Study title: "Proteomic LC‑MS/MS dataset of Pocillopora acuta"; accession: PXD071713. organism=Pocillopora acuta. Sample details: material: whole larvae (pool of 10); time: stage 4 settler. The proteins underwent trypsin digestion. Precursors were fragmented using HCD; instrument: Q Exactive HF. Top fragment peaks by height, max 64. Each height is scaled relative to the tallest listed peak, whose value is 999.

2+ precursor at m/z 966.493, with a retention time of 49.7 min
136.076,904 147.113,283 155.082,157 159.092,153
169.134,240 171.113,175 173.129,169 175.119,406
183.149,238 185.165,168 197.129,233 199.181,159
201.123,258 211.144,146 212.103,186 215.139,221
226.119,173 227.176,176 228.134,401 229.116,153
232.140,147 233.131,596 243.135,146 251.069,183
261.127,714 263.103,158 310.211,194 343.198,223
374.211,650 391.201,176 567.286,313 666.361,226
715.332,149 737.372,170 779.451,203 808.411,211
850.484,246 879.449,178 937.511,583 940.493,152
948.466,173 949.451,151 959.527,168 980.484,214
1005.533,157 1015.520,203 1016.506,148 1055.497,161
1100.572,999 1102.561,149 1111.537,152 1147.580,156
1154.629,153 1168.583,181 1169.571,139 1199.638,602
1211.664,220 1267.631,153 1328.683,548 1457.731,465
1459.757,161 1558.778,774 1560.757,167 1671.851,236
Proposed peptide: M(ox)LLTEEVYSALVTAYGR, 99%
PTMs: oxidation on M1
Theoretical neutral mass: 1930.9710 Da
Intensity explained: 60%
Bonds covered: 13 of 16
Measured neutral mass: 1930.971 Da
Residues whose order the peaks leave open: M1-L2, T13-Y15
Explained peaks:
| m/z | ion |
|---|---|
| 136.076 | imm. Y |
| 173.129 | int VT-CO |
| 175.119 | y1 |
| 197.129 | b2-CH4SO |
| 199.181 | int LL-CO |
| 201.123 | int VT |
| 215.139 | int LT |
| 227.176 | int LL |
| 229.116 | int EV |
| 232.140 | y2 |
| 233.131 | a2 |
| 261.127 | b2 |
| 310.211 | b3-CH4SO |
| 374.211 | b3 |
| 567.286 | y5 |
| 666.361 | y6 |
| 715.332 | b6-H2O |
| 779.451 | y7 |
| 850.484 | y8 |
| 937.511 | y9 |
| 1100.572 | y10 |
| 1199.638 | y11 |
| 1328.683 | y12 |
| 1457.731 | y13 |
| 1558.778 | y14 |
| 1671.851 | y15 |